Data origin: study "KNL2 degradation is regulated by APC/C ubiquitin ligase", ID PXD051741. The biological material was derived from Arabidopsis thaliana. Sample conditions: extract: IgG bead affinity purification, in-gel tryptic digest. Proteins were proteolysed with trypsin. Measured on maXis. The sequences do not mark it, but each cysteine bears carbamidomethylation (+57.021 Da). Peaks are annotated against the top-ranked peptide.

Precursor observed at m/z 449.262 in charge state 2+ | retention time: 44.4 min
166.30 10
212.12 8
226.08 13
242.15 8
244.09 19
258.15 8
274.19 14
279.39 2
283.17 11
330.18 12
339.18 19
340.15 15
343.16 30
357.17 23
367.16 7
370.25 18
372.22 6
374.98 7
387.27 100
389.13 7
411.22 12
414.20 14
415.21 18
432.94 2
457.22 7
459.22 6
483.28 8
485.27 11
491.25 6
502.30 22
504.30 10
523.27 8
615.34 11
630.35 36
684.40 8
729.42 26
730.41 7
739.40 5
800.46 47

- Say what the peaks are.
  m/z 274.19: y(2) +VR
m/z 387.27: y(3) +L
m/z 502.30: y(4) +D
m/z 630.35: y(5) +Q
m/z 729.42: y(6) +V
m/z 800.46: y(7) +A
m/z 370.25: y(3)-NH3
m/z 485.27: y(4)-NH3
m/z 244.09: int(QD)
m/z 343.16: int(VQD)
m/z 357.17: int(QDL)

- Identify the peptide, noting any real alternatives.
  PAVQDLVR
Match probability: 99%

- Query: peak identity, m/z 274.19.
  That peak, m/z 274.19, is y(2): the last 2 residues (VR), charge 1+.

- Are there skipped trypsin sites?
  None.

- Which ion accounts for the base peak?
  Ion: y(3). m/z: 387.27. Corresponds to the last 3 residues (LVR), charge 1+.

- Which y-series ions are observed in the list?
  y2, y3, y4, y5, y6 and y7.